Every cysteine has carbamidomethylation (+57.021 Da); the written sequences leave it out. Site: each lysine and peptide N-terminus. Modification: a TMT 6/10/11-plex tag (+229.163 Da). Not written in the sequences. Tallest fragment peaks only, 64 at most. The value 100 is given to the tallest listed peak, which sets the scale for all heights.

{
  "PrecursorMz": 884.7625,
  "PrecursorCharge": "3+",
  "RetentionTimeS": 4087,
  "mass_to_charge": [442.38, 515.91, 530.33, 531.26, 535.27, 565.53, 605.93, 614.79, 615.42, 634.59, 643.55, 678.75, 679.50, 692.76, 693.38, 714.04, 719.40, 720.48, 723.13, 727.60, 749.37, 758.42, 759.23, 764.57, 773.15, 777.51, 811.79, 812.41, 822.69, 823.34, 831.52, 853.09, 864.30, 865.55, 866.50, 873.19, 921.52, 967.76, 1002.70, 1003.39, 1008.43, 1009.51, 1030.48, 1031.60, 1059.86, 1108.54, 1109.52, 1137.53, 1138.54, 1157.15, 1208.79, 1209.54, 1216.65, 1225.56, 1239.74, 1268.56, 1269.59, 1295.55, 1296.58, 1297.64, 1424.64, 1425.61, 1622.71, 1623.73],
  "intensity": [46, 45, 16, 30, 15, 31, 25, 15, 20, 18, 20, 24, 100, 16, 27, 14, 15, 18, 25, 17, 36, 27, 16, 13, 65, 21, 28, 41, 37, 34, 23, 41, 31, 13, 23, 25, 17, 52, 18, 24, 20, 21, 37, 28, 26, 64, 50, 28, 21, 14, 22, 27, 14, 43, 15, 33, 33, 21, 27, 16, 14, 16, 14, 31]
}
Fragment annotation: 720.48 = y8, 864.30 = y10 +SG, 1108.54 = y12 +PF, 1268.56 = y13 +C, 1424.64 = y15 +GV, 1622.71 = y17 +PT, 811.79 = y17^2, 531.26 = b3 +TAE, 442.38 = b6^2 +THN, 1030.48 = b7 +F, 515.91 = b7^2, 614.79 = b9^2 +PT, 643.55 = b10^2 +G, 692.76 = b11^2 +V, 773.15 = b12^2 +C, 1002.70 = b17^2, 1239.74 = b23^2, 530.33 = y6-H2O, 1623.73 = b13-H2O, 1031.60 = b7 M+1, 1109.52 = y12 M+1
Assignment: TAETHNFPTGVCPFSGATTGTGGR, probability 99%
PTMs: only the fixed ones
Chemical formula: C110[13C]4H175N32[15N]O38S
Error: +2.1 ppm
Order taken from the database: T1-E3, T4-N6, P8-T9, P13-F14, S15-G16, T18-G23

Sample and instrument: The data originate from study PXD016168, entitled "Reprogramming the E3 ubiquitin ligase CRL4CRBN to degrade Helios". The sample is from Homo sapiens. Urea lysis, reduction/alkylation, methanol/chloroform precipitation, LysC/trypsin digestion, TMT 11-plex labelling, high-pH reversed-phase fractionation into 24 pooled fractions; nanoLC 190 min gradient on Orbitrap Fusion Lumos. The sample: run type: fraction series; strain: Jurkat; material: cells; health: T-cell acute lymphoblastic leukemia cell line; time: 4 hours; tmt channels: vehicle (DMSO) x3, ALV1 1 µM, ALV2 1 µM; fraction: 3. The peptides come from proteins digested with trypsin. The spectra come from Orbitrap Fusion Lumos, and fragmentation was by CID. Fragment tolerance: 0.5 m/z.